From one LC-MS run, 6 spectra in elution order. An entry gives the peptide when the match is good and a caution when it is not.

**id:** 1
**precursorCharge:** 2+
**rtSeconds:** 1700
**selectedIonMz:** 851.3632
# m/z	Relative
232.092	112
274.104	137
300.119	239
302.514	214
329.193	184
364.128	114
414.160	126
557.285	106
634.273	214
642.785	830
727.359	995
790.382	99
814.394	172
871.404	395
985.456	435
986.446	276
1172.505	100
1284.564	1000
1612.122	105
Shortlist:
- GESGSP(+15.99)GENGSP(+15.99)GPMGPR, probability 35%
Precursor neutral mass: 1700.712 Da
Peak annotations: 232.092: internal SGS, 274.104: b3, 300.119: internal P(+15.99)GE, 329.193: y3, 414.160: internal P(+15.99)GEN, 557.285: y5, 634.273: y13-NH3(2+), 642.785: y13(2+), 727.359: y7, 814.394: y8, 871.404: y9, 985.456: y10, 1284.564: y13

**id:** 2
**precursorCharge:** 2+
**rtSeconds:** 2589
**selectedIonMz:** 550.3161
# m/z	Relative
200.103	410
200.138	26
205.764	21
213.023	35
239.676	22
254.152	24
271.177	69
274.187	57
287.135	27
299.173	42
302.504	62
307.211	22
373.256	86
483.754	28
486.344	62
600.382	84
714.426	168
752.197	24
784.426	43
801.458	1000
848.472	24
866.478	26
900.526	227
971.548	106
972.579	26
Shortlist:
- GAAVSNNIVVR, probability 99%
Precursor error: +2.8 ppm
Intensity explained: 83%
Cleavages seen: 7 of 10
Precursor neutral mass: 1098.618 Da
Peak annotations: 200.103: b3, 271.177: a4, 274.187: y2, 299.173: b4, 373.256: y3, 486.344: y4, 600.382: y5, 714.426: y6, 784.426: y7-NH3, 801.458: y7, 900.526: y8

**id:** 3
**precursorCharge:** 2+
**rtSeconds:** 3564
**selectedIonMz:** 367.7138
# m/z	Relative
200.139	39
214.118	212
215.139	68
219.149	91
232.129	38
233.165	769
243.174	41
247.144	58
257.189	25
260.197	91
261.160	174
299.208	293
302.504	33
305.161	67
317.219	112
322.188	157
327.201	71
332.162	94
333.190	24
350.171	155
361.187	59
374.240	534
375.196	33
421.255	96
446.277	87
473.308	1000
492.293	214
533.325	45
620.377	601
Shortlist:
- NFVGKVA, probability 95%
Precursor error: +1.1 ppm
Intensity explained: 52%
Cleavages seen: 4 of 6
Precursor neutral mass: 733.413 Da
Peak annotations: 219.149: internal FV-CO, 247.144: internal FV, 299.208: y3-H2O, 317.219: y3, 333.190: a3, 361.187: b3, 374.240: y4, 473.308: y5, 620.377: y6

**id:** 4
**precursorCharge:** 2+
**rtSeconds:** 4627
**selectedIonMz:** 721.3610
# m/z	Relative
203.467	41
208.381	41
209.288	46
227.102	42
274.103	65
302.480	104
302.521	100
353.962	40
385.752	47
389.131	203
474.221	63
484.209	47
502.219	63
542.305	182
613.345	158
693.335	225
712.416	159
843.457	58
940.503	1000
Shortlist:
- SGEDLPMVAPGNVR, probability 99%
Precursor error: +3.0 ppm
Intensity explained: 74%
Cleavages seen: 7 of 13
Precursor neutral mass: 1440.707 Da
Peak annotations: 274.103: b3, 389.131: b4, 474.221: a5, 484.209: b5-H2O, 502.219: b5, 542.305: y5, 613.345: y6, 712.416: y7, 843.457: y8, 940.503: y9

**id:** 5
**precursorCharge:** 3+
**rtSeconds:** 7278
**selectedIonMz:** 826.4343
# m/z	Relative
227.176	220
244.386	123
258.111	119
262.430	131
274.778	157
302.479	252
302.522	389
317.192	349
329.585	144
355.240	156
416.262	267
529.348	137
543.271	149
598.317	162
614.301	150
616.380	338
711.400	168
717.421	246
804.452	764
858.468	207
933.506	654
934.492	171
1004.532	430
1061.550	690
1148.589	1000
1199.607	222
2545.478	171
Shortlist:
- IIQN(+0.98)GAIFQETLSGAESTSLVAAR, probability 98%
Precursor error: +0.1 ppm
Intensity explained: 75%
Cleavages seen: 15 of 23
Precursor neutral mass: 2476.281 Da
Peak annotations: 227.176: b2, 317.192: y3, 355.240: b3, 416.262: y4, 529.348: y5, 598.317: b6, 616.380: y6, 711.400: b7, 717.421: y7, 804.452: y8, 858.468: b8, 933.506: y9, 1004.532: y10, 1061.550: y11, 1148.589: y12, 1199.607: b11-NH3

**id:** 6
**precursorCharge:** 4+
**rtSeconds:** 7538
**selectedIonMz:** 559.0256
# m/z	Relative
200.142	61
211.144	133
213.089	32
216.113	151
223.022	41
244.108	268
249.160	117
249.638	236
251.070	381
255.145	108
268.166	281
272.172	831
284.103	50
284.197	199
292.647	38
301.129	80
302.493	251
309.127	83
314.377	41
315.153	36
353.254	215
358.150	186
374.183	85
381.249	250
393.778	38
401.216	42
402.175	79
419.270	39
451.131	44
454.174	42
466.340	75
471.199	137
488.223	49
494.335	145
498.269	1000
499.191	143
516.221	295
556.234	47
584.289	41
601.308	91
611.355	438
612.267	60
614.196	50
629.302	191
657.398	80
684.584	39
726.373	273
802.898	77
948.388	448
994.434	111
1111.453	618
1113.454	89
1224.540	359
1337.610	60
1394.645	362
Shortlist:
- SAGWNIPIGLLYC(+119.00)DLPEPR, probability 90%
Precursor error: +1.1 ppm
Intensity explained: 80%
Cleavages seen: 13 of 18
Precursor neutral mass: 2232.073 Da
Peak annotations: 211.144: internal IP, 216.113: internal GW-CO, 244.108: internal GW, 249.638: y4(2+), 255.145: y2-NH3, 268.166: internal PIG, 272.172: y2, 284.197: internal IGL, 301.129: internal WN, 358.150: internal GWN, 374.183: a4, 381.249: internal IPIG, 401.216: y3, 402.175: b4, 451.131: internal C(+119.00)DL, 488.223: a5, 494.335: internal PIGLL, 498.269: y4, 499.191: b5-NH3, 516.221: b5, 556.234: y8(2+), 601.308: a6, 611.355: y5, 612.267: b6-NH3, 614.196: internal LYC(+119.00)D, 629.302: b6, 657.398: internal PIGLLY, 726.373: y6, 802.898: y13(2+), 948.388: y7, 1111.453: y8, 1224.540: y9, 1337.610: y10, 1394.645: y11

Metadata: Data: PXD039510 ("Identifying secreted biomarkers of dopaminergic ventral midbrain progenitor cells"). Derived from Homo sapiens. Recorded for this sample: method: label-free LC-MS/MS, Q Exactive HF-X. Digest: trypsin. Which fragmentation method? HCD.